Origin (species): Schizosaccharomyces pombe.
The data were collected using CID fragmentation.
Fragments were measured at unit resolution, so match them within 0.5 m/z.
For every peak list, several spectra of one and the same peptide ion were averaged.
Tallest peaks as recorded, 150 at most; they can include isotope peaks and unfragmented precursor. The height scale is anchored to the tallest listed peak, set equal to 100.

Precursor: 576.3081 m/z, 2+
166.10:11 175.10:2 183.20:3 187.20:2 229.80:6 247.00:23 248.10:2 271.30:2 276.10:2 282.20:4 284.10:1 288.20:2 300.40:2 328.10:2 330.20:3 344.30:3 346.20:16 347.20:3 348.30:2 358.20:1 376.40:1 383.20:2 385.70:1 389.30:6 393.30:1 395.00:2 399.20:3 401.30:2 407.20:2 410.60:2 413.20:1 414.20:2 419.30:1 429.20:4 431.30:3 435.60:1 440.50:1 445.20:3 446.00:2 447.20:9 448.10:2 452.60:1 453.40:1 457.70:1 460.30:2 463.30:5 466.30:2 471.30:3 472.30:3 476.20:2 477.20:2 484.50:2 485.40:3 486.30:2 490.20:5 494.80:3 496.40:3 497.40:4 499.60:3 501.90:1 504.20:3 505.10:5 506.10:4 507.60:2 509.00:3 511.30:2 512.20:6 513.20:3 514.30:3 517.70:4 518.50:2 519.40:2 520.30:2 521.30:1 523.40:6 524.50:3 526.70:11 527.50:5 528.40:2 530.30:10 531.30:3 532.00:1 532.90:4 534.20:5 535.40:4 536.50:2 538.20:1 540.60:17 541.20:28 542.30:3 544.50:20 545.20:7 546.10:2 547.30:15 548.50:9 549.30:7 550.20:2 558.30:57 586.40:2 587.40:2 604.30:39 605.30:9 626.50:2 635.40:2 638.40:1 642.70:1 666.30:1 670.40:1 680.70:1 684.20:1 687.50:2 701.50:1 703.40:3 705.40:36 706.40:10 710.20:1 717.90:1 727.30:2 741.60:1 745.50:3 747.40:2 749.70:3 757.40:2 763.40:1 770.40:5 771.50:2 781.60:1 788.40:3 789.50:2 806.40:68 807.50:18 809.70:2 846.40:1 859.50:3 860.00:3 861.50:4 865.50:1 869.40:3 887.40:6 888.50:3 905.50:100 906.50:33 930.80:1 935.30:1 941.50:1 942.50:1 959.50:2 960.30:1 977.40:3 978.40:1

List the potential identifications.
VM[+15.9949]VTTGGTTLR [near certain]

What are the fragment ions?
288.20: y(2)
389.30: y(3)
490.20: y(4)
547.30: y(5)
604.30: y(6)
705.40: y(7)
806.40: y(8)
905.50: y(9)
526.70: y(10)(2+)
247.00: b(2)
346.20: b(3)
447.20: b(4)
605.30: b(6)
977.40: b(10)
788.40: y(8)-H2O
429.20: b(4)-H2O
959.50: b(10)-H2O
530.30: b(5)-H2O or y(5)-NH3
448.10: b(4) isotope
706.40: y(7) isotope
789.50: y(8)-H2O isotope
807.50: y(8) isotope
906.50: y(9) isotope
978.40: b(10) isotope